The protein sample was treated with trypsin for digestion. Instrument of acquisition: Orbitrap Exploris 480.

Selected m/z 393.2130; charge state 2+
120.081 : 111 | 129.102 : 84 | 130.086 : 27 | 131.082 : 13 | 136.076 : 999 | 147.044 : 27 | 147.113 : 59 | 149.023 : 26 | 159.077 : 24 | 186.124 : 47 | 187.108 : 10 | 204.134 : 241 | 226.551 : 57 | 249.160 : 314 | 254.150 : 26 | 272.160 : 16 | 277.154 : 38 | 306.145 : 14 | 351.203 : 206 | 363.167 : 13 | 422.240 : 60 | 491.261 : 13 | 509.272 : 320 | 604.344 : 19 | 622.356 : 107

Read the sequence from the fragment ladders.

Precursor (2+) at m/z 393.2130: neutral mass 784.411 Da.

y ladder from the C-terminus, baseline water + proton = 19.018:
y1 147.113: +128.095 = K
y2 204.134: +57.021 = G
y3 351.203: +147.069 = F
y4 422.240: +71.037 = A
y5 509.272: +87.032 = S
y6 622.356: +113.084 = L/I
Beyond the last y ion, up to the whole peptide (MH+): 163.06 = Y

The peptide that matches is YLSAFGK, with a calculated mass of 784.412 Da. The steps do not tell L from I, so the letters chosen there are not shown by the ladders.

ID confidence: 0.99
Identified fragments:
| m/z | ion |
|---|---|
| 120.081 | imm(F) |
| 129.102 | y1-H2O+ |
| 130.086 | y1-NH3+ |
| 131.082 | int. SA-CO |
| 136.076 | imm(Y) |
| 147.113 | y1+ |
| 159.077 | int. SA |
| 186.124 | y2-H2O+ |
| 187.108 | y2-NH3+ |
| 204.134 | y2+ |
| 249.160 | a2+ |
| 254.150 | int. LSA-H2O |
| 272.160 | int. LSA |
| 277.154 | b2+ |
| 306.145 | int. SAF |
| 351.203 | y3+ |
| 363.167 | int. SAFG |
| 422.240 | y4+ |
| 491.261 | y5-H2O+ |
| 509.272 | y5+ |
| 604.344 | y6-H2O+ |
| 622.356 | y6+ |